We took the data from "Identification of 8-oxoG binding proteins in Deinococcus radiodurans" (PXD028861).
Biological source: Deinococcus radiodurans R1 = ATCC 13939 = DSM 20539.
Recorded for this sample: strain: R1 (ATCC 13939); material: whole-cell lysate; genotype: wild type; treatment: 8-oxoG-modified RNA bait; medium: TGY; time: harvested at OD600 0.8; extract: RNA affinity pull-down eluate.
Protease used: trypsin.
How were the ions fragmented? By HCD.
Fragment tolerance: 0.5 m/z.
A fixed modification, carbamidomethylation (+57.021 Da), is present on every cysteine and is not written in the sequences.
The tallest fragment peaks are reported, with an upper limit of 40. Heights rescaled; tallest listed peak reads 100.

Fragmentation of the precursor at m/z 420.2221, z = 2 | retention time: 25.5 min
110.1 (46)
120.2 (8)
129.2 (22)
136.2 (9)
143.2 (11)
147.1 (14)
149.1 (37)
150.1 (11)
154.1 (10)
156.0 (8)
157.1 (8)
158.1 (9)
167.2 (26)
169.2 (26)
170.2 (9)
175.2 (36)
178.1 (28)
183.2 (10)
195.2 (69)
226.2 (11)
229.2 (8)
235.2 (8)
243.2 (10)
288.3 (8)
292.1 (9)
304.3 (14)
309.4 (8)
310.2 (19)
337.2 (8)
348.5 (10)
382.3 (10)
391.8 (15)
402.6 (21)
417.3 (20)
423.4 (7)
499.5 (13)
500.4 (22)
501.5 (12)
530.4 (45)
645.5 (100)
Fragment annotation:
- 645.5: y5
- 195.2: b2
- 110.1: immonium H
- 530.4: y4
- 175.2: y1
- 167.2: a2
- 417.3: y3
- 310.2: b3
- 391.8: y6^2
- 304.3: y2
- 292.1: b3-18
- 423.4: b4
Possible peptides:
* GHDLLER	99%
Chemical formula: C35H58N12O12
Calculated mass: 838.4297 Da
Neutral mass: 838.430 Da
Residues whose order the peaks leave open: none